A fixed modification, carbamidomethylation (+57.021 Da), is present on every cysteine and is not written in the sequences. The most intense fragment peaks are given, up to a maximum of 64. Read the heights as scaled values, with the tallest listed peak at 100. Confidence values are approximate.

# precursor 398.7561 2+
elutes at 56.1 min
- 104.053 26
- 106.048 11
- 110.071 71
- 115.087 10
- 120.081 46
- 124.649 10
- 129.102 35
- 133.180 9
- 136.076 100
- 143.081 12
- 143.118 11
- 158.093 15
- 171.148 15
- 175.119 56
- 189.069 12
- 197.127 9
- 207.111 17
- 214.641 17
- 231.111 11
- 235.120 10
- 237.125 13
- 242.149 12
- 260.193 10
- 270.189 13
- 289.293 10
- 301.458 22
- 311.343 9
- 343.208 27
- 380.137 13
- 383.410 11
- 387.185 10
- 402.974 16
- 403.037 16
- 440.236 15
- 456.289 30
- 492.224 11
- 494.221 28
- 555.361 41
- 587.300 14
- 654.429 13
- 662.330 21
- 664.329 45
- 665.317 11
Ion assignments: a2 at 115.09, b2 at 143.08, y1-NH3 at 158.09, y1 at 175.12, b3 at 242.15, y3 at 343.21, y4 at 456.29, y5 at 555.36, y6 at 654.43
Hits:
- AAVVLPAR, almost certain
Modifications: none
Elemental formula: C36H65N11O9
Calculated monoisotopic mass: 795.4967 Da
Precursor neutral mass: 795.498 Da

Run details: The specimen is from Sus scrofa domesticus. The peptides result from digestion with trypsin. The peptide ions were fragmented by HCD; the mass spectrometer was Q Exactive HF.